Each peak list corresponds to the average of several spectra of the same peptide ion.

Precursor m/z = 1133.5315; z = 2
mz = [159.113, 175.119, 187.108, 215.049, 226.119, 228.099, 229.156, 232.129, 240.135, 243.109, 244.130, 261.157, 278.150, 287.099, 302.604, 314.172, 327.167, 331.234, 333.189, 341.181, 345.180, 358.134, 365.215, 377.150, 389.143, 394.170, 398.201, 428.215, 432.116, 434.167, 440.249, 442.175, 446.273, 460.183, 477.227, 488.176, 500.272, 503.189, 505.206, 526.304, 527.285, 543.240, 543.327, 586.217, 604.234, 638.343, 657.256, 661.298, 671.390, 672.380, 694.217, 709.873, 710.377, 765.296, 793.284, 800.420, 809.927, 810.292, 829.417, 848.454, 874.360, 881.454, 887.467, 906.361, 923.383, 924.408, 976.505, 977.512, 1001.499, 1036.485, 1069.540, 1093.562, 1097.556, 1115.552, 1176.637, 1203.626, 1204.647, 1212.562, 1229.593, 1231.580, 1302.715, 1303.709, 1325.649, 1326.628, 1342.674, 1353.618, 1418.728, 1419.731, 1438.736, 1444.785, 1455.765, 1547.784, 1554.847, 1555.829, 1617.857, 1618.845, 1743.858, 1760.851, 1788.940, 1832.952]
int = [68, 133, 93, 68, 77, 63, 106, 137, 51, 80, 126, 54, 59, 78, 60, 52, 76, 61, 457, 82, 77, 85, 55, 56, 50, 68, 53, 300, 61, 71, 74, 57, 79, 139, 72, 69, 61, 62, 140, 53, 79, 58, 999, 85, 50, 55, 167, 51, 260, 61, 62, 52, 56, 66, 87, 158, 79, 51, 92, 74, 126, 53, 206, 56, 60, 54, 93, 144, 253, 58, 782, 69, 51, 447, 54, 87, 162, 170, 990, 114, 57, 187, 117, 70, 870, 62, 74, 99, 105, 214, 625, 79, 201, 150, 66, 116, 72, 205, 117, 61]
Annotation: 175.119 [y1], 226.119 [int(QP)], 243.109 [int(GNA)], 287.099 [int(DGN)], 333.189 [y3], 358.134 [int(DGNA)], 446.273 [y4], 526.304 [y5-17], 543.327 [y5], 671.390 [y6], 800.420 [y7], 829.417 [y15^2+], 887.467 [y8], 924.408 [b8], 1001.499 [y9], 1097.556 [y10-18], 1115.552 [y10], 1212.562 [y11-17], 1229.593 [y11], 1325.649 [y12-17], 1342.674 [y12], 1438.736 [y13-17], 1455.765 [y13], 1554.847 [y14], 1555.829 [y14 13C]
Best candidate: (bz)-FDGNACVLLNNNSEQPIGTR (confidence 99%)
Formula: C97H148N28O33S; Calculated mass: 2265.0484 Da; Matched intensity: 49%; Source protein: Large ribosomal subunit protein uL14 (rplN, P0ADY3); Protein positions: 79-98; Order not fixed by the main ion series: F1-A5, G18-T19

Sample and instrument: Species sampled: Escherichia coli. Ions fragmented via HCD.